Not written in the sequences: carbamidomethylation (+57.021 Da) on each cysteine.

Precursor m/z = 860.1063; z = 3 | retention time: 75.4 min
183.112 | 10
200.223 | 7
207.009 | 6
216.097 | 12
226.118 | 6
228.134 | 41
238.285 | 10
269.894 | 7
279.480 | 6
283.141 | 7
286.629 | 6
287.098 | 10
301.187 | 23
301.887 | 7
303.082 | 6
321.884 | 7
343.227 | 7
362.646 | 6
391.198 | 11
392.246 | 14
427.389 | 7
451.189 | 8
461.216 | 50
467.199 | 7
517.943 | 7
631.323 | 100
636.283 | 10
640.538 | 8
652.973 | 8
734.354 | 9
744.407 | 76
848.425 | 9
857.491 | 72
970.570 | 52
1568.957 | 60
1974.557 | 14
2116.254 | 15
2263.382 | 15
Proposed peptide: LNYFNVDASQAGNDVLLIGICGPK - 90%
Calculated mass: 2577.2897 Da; Precursor error: +2.8 ppm; Intensity explained: 62%; Bonds covered: 8 of 23; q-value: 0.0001; Observed mass: 2577.297 Da; Residues the ladder does not order: L1-N2, F4-V15, G19-I20, G22-K24
Identified fragments:
216.097 → int(SQ)
228.134 → b2
287.098 → int(GND)
301.187 → y3
391.198 → b3
461.216 → y4
631.323 → y6
734.354 → b6-NH3
744.407 → y7
857.491 → y8
970.570 → y9

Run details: Species sampled: Schistosoma mansoni. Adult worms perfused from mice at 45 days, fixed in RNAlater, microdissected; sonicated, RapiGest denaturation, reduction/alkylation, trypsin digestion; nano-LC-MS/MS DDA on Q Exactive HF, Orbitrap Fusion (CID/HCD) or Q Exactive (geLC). Sample details: material: esophageal fragment; time: adult, 45 days after mouse infection. Proteins were digested with trypsin.